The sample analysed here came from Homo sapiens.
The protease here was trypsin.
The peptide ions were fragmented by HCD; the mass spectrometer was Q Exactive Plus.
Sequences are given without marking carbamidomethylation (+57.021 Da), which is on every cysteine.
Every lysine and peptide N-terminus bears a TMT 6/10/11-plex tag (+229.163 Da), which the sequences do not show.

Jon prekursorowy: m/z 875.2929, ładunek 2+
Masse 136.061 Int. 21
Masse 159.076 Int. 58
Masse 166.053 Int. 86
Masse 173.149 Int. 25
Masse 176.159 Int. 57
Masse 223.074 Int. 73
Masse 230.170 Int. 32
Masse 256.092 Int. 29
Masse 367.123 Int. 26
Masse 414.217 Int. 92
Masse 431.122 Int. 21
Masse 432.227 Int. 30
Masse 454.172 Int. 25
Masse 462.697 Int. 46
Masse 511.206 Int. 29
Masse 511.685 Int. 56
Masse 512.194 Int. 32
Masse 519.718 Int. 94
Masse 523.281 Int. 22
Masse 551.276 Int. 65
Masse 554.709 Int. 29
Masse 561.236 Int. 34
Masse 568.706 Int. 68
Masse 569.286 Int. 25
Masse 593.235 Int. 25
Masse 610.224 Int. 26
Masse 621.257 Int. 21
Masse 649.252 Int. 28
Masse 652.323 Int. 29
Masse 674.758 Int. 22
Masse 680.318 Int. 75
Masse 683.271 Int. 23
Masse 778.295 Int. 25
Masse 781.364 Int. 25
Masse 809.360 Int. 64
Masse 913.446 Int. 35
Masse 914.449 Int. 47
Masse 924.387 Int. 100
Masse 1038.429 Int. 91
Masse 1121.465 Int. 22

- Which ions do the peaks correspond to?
  159.076,y2-CH4SO
166.053,y1
223.074,y2
230.170,cleaved tag
414.217,b2-H3PO4
462.697,b6-H3PO4++
511.685,b6++
512.194,b2
519.718,b7-H3PO4++
551.276,b3-H3PO4
568.706,b7++
593.235,b8-H3PO4++
621.257,a3
649.252,b3
680.318,b4-H3PO4
778.295,b4
809.360,b5-H3PO4
924.387,b6-H3PO4
1038.429,b7-H3PO4

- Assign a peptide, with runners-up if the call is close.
  1. S[+79.9663]DHEEDNM[+15.9949]EDGM[+15.9949]	0.99

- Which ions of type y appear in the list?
  y1 and y2.

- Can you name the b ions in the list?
  b2, b3, b4, b6 and b7.